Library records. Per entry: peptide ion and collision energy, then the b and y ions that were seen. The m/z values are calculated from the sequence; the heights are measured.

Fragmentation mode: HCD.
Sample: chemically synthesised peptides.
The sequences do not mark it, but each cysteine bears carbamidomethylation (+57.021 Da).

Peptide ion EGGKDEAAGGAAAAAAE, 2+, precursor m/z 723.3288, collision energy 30
507.728:100% [b12²⁺]
543.247:98% [b13²⁺]
472.209:51% [b11²⁺]
219.098:49% [y2]
578.765:48% [b14²⁺]
758.332:28% [b8]
148.060:25% [y1]
1085.486:20% [b13]
1014.449:18% [b12]
943.412:17% [b11]
290.135:16% [y3]
614.284:15% [b15²⁺]
687.294:13% [b7]
1156.523:13% [b14]
1227.560:11% [b15]
436.691:10% [b10²⁺]
361.172:8% [y4]
432.209:7% [y5]
487.215:6% [b5]
616.257:5% [b6]

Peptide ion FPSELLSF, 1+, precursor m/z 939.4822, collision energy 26
687.371:100% [b6]
574.287:80% [b5]
461.203:38% [b4]
774.403:37% [b7]
792.414:19% [y7]
245.128:8% [b2]
332.160:6% [b3]
253.118:5% [y2]
366.202:3% [y3]
695.361:2% [y6]

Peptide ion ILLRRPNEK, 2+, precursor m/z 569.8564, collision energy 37
147.113:100% [y1]
227.175:89% [b2]
496.804:64% [b8²⁺]
487.251:55% [y4]
643.352:33% [y5]
432.282:28% [b7²⁺]
513.314:23% [y8²⁺]
652.462:22% [b5]
496.361:20% [b4]
276.155:14% [y2]
326.734:11% [b5²⁺]
390.198:11% [y3]
912.537:11% [y7]
244.129:9% [y4²⁺]
456.772:9% [y7²⁺]
400.230:6% [y6²⁺]
799.453:6% [y6]